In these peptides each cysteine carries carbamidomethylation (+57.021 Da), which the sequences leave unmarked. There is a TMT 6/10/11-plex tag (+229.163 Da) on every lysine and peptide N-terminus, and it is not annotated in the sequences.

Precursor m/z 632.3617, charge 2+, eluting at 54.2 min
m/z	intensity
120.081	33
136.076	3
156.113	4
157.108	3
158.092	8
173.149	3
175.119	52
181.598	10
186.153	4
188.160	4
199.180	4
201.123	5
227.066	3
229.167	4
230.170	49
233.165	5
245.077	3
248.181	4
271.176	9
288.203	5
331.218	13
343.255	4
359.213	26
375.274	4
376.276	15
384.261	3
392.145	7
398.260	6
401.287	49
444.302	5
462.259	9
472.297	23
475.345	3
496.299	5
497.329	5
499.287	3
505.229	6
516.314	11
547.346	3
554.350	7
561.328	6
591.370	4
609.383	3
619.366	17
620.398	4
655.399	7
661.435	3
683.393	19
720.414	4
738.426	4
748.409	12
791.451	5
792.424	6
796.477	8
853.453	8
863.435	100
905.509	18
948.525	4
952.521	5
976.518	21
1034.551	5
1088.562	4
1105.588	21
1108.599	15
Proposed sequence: ELFEDLLR
Match confidence: 0.99
Mods: only the fixed ones; Monoisotopic mass: 1262.7073 Da; Matched intensity: 69%; Neutral mass: 1262.709 Da
Ion assignments: 120.08 [Imm-F]; 157.11 [y1-H2O]; 158.09 [y1-NH3]; 175.12 [y1]; 227.07 [int(ED-H2O)]; 230.17 [intact tag]; 245.08 [int(ED)]; 271.18 [y2-NH3]; 288.20 [y2]; 331.22 [a1]; 359.21 [b1]; 384.26 [y3-NH3]; 392.15 [int(FED)]; 401.29 [y3]; 444.30 [a2]; 472.30 [b2]; 499.29 [y4-NH3]; 505.23 [int(LFED)]; 516.31 [y4]; 591.37 [a3]; 619.37 [b3]; 720.41 [a4]; 748.41 [b4]; 792.42 [y6]; 863.44 [b5]; 905.51 [y7]; 948.53 [a6]; 976.52 [b6]

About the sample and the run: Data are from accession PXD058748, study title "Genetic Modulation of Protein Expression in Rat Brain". The sample analysed here came from Rattus norvegicus. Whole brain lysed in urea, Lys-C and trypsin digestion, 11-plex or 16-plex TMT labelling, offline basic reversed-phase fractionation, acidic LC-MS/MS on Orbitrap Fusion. Sample conditions: material: whole brain. The sample was digested using trypsin. Acquired on Orbitrap Fusion with HCD.